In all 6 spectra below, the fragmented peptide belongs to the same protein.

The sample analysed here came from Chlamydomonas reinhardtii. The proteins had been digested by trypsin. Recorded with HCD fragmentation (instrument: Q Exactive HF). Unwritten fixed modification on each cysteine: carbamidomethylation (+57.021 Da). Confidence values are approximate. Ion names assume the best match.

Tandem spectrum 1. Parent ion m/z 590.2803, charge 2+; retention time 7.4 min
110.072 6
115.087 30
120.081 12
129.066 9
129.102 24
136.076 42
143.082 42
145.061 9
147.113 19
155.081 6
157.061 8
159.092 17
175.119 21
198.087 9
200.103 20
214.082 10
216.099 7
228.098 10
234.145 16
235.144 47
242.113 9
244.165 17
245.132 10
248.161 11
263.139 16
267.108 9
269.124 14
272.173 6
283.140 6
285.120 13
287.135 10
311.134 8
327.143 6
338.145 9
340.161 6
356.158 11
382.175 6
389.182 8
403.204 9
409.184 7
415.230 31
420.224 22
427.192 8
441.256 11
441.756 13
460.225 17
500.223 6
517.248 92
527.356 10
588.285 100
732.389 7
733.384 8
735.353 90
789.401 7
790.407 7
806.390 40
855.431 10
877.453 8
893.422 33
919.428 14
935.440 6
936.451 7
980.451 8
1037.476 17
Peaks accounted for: 175.12 is y1 +R; 403.20 is y5; 460.23 is y6 +G; 517.25 is y7 +G; 588.29 is y8 +A; 735.35 is y9 +F; 806.39 is y10 +A; 893.42 is y11 +S; 980.45 is y12 +S; 1037.48 is y13 +G; 143.08 is b2 +AA; 200.10 is b3 +G; 287.14 is b4 +S; 500.22 is y7-NH3; 269.12 is b4-H2O; 356.16 is b5-H2O; 427.19 is b6-H2O; 115.09 is a2; 129.07 is int. AG; 145.06 is int. GS; 198.09 is int. AGS-H2O; 216.10 is int. AGS; 120.08 is imm F
Proposed sequence: AAGSSAFAGGGGGGR - very strong

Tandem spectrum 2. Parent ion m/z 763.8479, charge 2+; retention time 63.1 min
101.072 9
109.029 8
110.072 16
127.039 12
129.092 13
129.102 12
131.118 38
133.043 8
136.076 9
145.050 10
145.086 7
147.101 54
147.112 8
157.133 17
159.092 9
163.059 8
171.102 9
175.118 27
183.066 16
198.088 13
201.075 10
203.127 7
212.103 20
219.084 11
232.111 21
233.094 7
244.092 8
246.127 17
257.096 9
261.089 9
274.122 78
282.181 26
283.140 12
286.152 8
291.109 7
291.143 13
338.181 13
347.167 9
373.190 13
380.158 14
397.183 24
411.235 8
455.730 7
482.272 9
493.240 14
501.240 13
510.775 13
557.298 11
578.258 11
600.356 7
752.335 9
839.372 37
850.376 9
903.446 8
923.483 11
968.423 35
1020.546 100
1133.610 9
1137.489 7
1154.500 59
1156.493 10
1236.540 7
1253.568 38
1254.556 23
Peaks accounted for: 175.12 is y1 +R; 338.18 is y2 +Y; 501.24 is y3 +Y; 839.37 is y6 +SNH; 968.42 is y7 +E; 1154.50 is y8 +W; 1253.57 is y9 +V; 274.12 is b2 +LC; 373.19 is b3 +V; 1236.54 is y9-NH3; 246.13 is a2; 110.07 is imm H; 133.04 is imm C(cam); 136.08 is imm Y; 159.09 is imm W
Proposed sequence: LCVWESNHYYR - very strong

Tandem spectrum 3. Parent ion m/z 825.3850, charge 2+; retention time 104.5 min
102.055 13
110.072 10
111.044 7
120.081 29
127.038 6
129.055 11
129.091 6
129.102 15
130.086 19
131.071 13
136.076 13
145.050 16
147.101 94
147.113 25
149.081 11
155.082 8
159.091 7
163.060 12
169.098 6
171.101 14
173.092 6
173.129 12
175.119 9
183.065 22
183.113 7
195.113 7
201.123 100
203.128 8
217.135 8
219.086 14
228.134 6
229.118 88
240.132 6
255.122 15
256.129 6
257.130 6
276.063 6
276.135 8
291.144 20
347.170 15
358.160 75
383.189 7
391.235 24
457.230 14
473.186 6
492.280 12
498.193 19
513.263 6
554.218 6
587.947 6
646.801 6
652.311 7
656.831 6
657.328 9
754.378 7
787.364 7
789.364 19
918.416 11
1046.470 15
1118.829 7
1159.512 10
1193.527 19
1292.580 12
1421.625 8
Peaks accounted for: 147.11 is y1 +K; 391.24 is y3 +PF; 492.28 is y4 +T; 652.31 is y5 +C; 789.36 is y6 +H; 918.42 is y7 +E; 1046.47 is y8 +Q; 1193.53 is y9 +F; 646.80 is y10++ +V; 1421.63 is y11 +E; 229.12 is b2 +DL; 358.16 is b3 +E; 457.23 is b4 +V; 129.10 is y1-H2O; 130.09 is y1-NH3; 201.12 is a2; 276.14 is int. FQ; 102.06 is imm E; 110.07 is imm H; 120.08 is imm F
Proposed sequence: DLEVFQEHCTPFK - very strong

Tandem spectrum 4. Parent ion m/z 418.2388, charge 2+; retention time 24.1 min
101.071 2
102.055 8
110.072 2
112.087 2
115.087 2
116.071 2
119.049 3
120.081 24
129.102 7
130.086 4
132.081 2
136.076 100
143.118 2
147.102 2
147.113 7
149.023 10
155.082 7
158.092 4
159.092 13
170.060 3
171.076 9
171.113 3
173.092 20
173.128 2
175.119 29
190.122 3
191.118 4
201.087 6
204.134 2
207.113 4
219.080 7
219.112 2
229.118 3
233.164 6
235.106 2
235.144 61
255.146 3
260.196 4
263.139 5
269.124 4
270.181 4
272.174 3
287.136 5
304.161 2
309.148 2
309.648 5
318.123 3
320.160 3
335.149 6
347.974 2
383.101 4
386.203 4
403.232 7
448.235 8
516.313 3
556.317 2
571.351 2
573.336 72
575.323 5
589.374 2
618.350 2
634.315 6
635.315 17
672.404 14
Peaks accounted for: 175.12 is y1 +R; 304.16 is y2 +E; 403.23 is y3 +V; 516.31 is y4 +L; 573.34 is y5 +G; 672.40 is y6 +V; 263.14 is b2 +YV; 320.16 is b3 +G; 158.09 is y1-NH3; 287.14 is y2-NH3; 386.20 is y3-NH3; 235.14 is a2; 143.12 is int. GL-CO; 171.11 is int. GL; 229.12 is int. VE; 270.18 is int. VGL; 102.06 is imm E; 112.09 is imm R-NH3; 136.08 is imm Y
Proposed sequence: YVGLVER - very strong

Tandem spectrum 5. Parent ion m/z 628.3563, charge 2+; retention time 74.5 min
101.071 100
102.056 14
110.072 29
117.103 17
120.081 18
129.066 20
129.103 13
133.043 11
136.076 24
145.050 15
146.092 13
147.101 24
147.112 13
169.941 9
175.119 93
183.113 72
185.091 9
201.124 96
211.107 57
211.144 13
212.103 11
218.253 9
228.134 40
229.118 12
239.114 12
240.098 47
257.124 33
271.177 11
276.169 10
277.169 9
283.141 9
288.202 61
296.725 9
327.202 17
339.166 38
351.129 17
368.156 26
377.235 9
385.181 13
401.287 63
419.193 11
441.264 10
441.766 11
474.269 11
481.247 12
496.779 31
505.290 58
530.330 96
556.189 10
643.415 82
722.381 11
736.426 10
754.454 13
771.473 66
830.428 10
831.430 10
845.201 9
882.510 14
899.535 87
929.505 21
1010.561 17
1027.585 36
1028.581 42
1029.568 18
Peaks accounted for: 175.12 is y1 +R; 288.20 is y2 +L; 401.29 is y3 +L; 530.33 is y4 +E; 643.42 is y5 +I; 771.47 is y6 +Q; 899.54 is y7 +Q; 1027.59 is y8 +Q; 229.12 is b2 +EV; 271.18 is y2-NH3; 377.24 is y6-H2O++; 882.51 is y7-NH3; 441.26 is y7-H2O++; 1010.56 is y8-NH3; 505.29 is y8-H2O++; 211.11 is b2-H2O; 339.17 is b3-H2O; 102.06 is a1; 201.12 is a2; 228.13 is int. VQ; 257.12 is int. QQ; 385.18 is int. QQQ; 101.07 is imm Q; 441.77 is y7-H2O++ isotope; 1028.58 is y8 isotope
Proposed sequence: EVQQQIELLR - very strong

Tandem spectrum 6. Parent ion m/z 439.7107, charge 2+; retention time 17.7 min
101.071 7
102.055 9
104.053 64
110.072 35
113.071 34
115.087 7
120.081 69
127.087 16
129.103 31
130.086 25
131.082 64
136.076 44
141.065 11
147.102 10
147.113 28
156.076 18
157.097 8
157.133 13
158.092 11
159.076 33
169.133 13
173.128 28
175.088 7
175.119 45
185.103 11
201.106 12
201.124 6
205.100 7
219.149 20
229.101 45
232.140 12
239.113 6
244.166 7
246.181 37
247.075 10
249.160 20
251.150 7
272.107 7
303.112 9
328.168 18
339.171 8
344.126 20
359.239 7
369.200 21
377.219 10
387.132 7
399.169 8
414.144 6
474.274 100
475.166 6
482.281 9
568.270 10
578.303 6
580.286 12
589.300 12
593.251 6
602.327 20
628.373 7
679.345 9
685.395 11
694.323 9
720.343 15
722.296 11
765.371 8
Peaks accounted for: 147.11 is y1 +K; 246.18 is y2 +V; 377.22 is y3 +M; 474.27 is y4 +P; 589.30 is y5 +D; 720.34 is y6 +M; 159.08 is b2 +GT; 129.10 is y1-H2O; 130.09 is y1-NH3; 141.07 is b2-H2O; 272.11 is b3-H2O; 387.13 is b4-H2O; 131.08 is a2; 328.17 is int. PMV; 344.13 is int. MDP; 475.17 is int. MDPM; 104.05 is imm M
Proposed sequence: GTMDPMVK - very strong

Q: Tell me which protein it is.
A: Ion transport domain-containing protein (CHLRE_09g397142v5, A0A2K3DEN8).